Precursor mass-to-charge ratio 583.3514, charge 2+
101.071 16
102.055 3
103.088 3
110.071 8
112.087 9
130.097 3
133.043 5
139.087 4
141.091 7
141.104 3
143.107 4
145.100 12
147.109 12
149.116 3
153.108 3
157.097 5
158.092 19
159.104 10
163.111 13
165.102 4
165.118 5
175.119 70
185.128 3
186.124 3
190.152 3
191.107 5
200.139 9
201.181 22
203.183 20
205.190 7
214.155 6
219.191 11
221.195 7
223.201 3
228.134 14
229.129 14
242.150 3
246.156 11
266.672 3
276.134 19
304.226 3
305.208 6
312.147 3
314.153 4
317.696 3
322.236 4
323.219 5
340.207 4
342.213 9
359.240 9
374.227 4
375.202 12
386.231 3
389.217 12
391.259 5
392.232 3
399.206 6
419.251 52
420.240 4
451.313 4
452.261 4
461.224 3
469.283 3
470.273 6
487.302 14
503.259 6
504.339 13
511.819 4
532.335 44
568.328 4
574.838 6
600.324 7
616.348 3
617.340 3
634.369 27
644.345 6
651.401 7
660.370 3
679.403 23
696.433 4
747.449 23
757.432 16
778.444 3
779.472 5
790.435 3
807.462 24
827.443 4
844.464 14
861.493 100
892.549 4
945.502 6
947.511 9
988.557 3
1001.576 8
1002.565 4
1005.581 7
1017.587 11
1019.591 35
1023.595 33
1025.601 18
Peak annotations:
y1 175.119
b1 419.251
b2 532.335
y5 634.369
b4 807.462
b3 679.403
y6 747.449
y1-17 158.092
imm. Q 101.071
y4 487.302
y2-17 229.129
a2 504.339
internal LFQ 389.217
y2 246.156
y3 359.240
imm. R-17 112.087
y3-17 342.213
a3 651.401
prec-17^2+ 574.838
y4-17 470.273
a4 779.472
a1 391.259
y6^2+ 374.227
y5-17 617.340
b4-17 790.435
Top candidate: [iTRAQ8plex]-NLFQLAR [99%]
Modifications: an iTRAQ 8-plex tag on the N-terminus; Molecular formula: C46[13C]7H88N15[15N]O13; Precursor mass error: -3.4 ppm; Explained intensity: 40%; Protein match: vesicle-fusing ATPase (VPS4B, A0A8C2PLJ1); Taxon: Capra hircus; Measured neutral mass: 1164.688 Da

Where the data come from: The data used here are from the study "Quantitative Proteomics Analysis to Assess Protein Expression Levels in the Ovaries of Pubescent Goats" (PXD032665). The sample was prepared from Capra hircus. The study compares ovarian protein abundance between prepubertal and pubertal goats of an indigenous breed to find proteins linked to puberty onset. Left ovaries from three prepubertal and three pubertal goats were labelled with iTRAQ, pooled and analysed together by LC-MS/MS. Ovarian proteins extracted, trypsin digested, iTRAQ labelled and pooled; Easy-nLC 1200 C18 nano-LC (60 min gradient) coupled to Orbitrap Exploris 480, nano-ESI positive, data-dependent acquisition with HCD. Conditions of this sample: strain: Anhui white goat; material: ovary; itraq mix: prepubertal and pubertal ovaries. The protease here was trypsin.